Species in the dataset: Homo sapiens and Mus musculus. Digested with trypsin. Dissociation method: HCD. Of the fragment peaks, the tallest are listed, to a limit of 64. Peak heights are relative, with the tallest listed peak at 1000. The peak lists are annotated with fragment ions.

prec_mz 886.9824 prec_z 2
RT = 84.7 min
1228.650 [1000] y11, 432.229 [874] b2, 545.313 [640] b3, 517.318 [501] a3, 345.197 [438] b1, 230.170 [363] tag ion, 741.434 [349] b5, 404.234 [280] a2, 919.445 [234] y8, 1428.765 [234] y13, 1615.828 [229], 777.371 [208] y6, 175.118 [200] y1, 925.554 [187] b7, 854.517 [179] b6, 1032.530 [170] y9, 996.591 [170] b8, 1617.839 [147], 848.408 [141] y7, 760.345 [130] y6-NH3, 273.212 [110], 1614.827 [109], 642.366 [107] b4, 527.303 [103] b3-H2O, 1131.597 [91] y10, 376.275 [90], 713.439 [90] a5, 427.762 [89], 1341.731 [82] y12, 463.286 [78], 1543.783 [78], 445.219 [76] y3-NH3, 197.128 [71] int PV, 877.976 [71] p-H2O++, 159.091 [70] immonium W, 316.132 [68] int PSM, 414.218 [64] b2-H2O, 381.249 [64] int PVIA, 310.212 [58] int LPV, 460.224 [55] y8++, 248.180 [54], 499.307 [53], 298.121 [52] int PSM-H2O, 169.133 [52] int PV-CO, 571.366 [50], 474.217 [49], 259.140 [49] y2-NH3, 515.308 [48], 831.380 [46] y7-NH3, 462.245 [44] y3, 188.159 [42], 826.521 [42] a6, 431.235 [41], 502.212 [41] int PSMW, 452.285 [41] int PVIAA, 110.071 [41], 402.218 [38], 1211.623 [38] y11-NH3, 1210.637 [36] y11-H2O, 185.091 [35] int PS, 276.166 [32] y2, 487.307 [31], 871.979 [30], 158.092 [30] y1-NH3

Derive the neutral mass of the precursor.
It is 1771.950 Da, since (m/z − 1.00728) × 2 gives that value.

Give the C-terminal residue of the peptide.
Residue: arginine (R).

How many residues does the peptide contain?
The peptide is 14 residues long.

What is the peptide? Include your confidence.
1) (tmt)-DSLPVIAAPSMWTR - 99%